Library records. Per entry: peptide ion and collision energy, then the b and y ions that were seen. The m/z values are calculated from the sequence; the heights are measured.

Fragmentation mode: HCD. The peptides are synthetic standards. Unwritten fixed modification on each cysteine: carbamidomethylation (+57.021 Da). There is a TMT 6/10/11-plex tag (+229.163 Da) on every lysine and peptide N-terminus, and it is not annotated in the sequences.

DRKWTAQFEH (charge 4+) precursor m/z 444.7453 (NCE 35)
MZ=156.077 | y=1.000 | ion=y1,
MZ=251.153 | y=0.030 | ion=b2++,
MZ=285.119 | y=0.050 | ion=y2,
MZ=345.197 | y=0.050 | ion=b1,
MZ=382.566 | y=0.050 | ion=b5+++,
MZ=406.245 | y=0.110 | ion=b6+++,
MZ=432.188 | y=0.040 | ion=y3,
MZ=448.931 | y=0.740 | ion=b7+++,
MZ=477.928 | y=0.010 | ion=y9+++,
MZ=497.954 | y=0.210 | ion=b8+++,
MZ=501.298 | y=0.020 | ion=b2,
MZ=522.821 | y=0.010 | ion=b4++,
MZ=540.968 | y=0.450 | ion=b9+++,
MZ=573.345 | y=0.040 | ion=b5++,
MZ=608.864 | y=0.110 | ion=b6++,
MZ=631.283 | y=0.020 | ion=y5,
MZ=672.893 | y=0.330 | ion=b7++,
MZ=746.427 | y=0.030 | ion=b8++

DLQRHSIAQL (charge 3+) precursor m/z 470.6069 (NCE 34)
MZ=132.102 | y=0.230 | ion=y1,
MZ=260.160 | y=0.020 | ion=y2,
MZ=345.197 | y=0.210 | ion=b1,
MZ=371.724 | y=0.110 | ion=b4++,
MZ=440.254 | y=0.220 | ion=b5++,
MZ=458.281 | y=0.020 | ion=b2,
MZ=483.770 | y=1.000 | ion=b6++,
MZ=531.314 | y=0.080 | ion=y5,
MZ=540.312 | y=0.670 | ion=b7++,
MZ=575.830 | y=0.810 | ion=b8++,
MZ=586.340 | y=0.020 | ion=b3,
MZ=639.859 | y=0.300 | ion=b9++,
MZ=742.441 | y=0.020 | ion=b4,
MZ=966.532 | y=0.010 | ion=b6

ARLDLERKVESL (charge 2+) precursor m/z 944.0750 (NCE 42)
MZ=301.207 | y=0.230 | ion=b1,
MZ=457.308 | y=0.260 | ion=b2,
MZ=545.327 | y=0.050 | ion=y7++,
MZ=570.393 | y=0.070 | ion=b3,
MZ=601.869 | y=0.120 | ion=y8++,
MZ=685.419 | y=1.000 | ion=b4,
MZ=720.956 | y=0.060 | ion=b8++,
MZ=804.503 | y=0.300 | ion=y5,
MZ=835.012 | y=0.230 | ion=b10++,
MZ=878.528 | y=0.210 | ion=b11++,
MZ=927.546 | y=0.330 | ion=b6,
MZ=960.604 | y=0.190 | ion=y6,
MZ=1083.647 | y=0.070 | ion=b7,
MZ=1089.646 | y=0.180 | ion=y7,
MZ=1202.731 | y=0.380 | ion=y8